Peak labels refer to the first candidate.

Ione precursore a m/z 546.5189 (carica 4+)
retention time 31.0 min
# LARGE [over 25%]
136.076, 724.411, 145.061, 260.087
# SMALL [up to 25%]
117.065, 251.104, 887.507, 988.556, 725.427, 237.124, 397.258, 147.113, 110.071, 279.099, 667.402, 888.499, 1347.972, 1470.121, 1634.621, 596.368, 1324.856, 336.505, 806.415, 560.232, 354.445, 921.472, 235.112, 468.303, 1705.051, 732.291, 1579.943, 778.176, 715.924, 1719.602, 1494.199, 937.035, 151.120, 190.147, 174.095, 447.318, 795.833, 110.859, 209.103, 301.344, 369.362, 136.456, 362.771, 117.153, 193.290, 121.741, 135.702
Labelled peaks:
- 110.071: H immonium
- 117.065: a2
- 136.076: Y immonium
- 145.061: b2
- 147.113: y1
- 209.103: int. AH
- 251.104: int. DY-28
- 260.087: b3
- 279.099: int. DY
- 397.258: y3
- 724.411: y7
Suggested sequence: SGDYALERM(ox)GVTYGAQAHLK, good
Mods: oxidation on M9; Elemental formula: C94H147N27O31S; Share of listed intensity explained: 50%; Order taken from the database: S1-G2, Y4-Y13, G14-A17, H18-L19

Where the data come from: The sample under study is from Homo sapiens. The protease used was trypsin. Fragmentation was carried out by HCD.